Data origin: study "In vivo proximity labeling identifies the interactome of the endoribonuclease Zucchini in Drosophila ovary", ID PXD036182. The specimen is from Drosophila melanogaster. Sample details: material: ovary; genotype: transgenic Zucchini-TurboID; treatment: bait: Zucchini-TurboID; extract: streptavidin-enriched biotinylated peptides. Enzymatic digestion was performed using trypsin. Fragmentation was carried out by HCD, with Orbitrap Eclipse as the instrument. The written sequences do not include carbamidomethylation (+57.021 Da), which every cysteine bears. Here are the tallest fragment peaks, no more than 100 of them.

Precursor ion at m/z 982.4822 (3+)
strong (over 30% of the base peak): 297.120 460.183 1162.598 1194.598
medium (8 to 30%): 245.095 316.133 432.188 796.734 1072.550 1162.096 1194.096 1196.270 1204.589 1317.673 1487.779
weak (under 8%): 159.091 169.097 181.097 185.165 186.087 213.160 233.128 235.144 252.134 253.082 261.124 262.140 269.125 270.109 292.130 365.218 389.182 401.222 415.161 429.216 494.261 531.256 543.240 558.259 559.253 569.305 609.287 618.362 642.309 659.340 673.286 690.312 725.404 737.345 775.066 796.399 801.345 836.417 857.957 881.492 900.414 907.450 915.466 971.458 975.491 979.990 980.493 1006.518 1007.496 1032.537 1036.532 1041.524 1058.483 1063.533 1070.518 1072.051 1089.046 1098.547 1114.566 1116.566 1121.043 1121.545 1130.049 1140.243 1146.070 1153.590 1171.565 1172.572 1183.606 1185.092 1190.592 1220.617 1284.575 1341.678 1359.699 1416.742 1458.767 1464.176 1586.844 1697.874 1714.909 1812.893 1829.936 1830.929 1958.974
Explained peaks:
185.165,int(VI-CO)
186.087,int(GQ)
213.160,int(VI)
245.095,int(PM(+15.99))
262.140,y2+
269.125,a3+
292.130,int(QY)
297.120,b3+
316.133,int(PM(+15.99)A)
429.216,int(PM(+15.99)AI)
432.188,a4+
460.183,b4+
531.256,a5+
558.259,int(PM(+15.99)AIE)
559.253,b5+
569.305,y5+
659.340,y11++
673.286,int(PM(+15.99)AIED)
725.404,y6+
857.957,y15++
881.492,y8+
915.466,y16++
979.990,y17++
980.493,y17++ M+1
1036.532,y18++
1041.524,y9+
1063.533,y19-NH3++
1072.051,y19++
1072.550,y19++ M+1
1162.096,y21-CH4SO++
1162.598,y21-CH4SO++ M+1
1185.092,y21-H2O++
1194.096,y21++
1194.598,y21++ M+1
1204.589,y10+
1317.673,y11+
1416.742,y12+
1487.779,y13+
1586.844,y14+
1697.874,y15-NH3+
1714.909,y15+
1812.893,y16-NH3+
1829.936,y16+
1830.929,y16+ M+1
1958.974,y17+
Best candidate: (-17.03)-QGQYVPM(+15.99)AIEDQVAVIYCGVRGHLDK [confident]
Chemical formula: C129H201N35O40S2
Precursor error: +1.2 ppm
Matched intensity: 76%
Backbone bonds with an ion: 18 of 25
Protein match: ATP synthase subunit alpha, mitochondrial (blw, P35381)
Protein positions: 472-497
Taxon: Drosophila melanogaster
Neutral mass: 2944.425 Da